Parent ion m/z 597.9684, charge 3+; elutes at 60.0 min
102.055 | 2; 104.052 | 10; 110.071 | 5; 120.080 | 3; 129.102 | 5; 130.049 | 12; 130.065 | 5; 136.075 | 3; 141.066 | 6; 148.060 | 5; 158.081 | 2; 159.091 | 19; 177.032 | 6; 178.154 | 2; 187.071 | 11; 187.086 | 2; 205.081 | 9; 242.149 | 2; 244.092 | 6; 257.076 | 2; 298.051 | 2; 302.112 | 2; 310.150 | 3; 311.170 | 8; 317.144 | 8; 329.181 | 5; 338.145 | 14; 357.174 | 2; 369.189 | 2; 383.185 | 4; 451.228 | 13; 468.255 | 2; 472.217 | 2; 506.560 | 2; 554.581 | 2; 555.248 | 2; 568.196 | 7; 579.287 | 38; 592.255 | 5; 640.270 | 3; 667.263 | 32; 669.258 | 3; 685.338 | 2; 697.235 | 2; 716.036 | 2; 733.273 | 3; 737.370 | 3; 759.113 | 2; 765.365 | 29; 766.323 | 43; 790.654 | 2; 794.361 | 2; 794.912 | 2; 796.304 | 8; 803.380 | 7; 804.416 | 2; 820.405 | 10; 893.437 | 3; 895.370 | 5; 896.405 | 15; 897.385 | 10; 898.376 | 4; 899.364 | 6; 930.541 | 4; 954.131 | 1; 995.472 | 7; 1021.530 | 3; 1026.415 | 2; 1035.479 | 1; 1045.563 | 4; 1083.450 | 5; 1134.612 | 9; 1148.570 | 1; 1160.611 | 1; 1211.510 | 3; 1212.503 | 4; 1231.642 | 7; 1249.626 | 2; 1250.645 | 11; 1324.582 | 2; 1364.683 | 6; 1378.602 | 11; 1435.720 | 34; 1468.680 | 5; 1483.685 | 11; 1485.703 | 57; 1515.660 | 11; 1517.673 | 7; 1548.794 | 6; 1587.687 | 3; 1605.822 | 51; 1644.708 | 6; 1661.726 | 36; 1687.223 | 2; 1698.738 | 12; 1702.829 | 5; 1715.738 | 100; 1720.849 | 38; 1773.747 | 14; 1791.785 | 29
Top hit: ADGLWDLKVKENFAGE
Confidence: firm, 99%
Elemental formula: C81H122N20O26
Monoisotopic mass: 1790.8839 Da
Bond coverage: 11 of 15
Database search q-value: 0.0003
Source protein: Apolipoprotein B (APOB, E1BNR0)
Location: 3530-3545
Neutral mass: 1790.883 Da
Residues whose order the peaks leave open: K10-A14
Ions assigned: 102.055 immonium E, 120.080 immonium F, 130.049 y1-H2O, 148.060 y1, 159.091 immonium W, 187.071 b2, 205.081 y2, 244.092 b3, 329.181 a4, 357.174 b4, 472.217 int(DGLW), 640.270 b6-H2O, 794.361 y7, 893.437 y8, 1021.530 y9, 1134.612 y10, 1249.626 y11, 1435.720 y12, 1548.794 y13, 1605.822 y14, 1702.829 y15-H2O, 1720.849 y15

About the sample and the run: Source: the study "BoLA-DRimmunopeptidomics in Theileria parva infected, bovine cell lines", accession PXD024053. Species sampled: Bos taurus. These are peptides measured without any protease digest.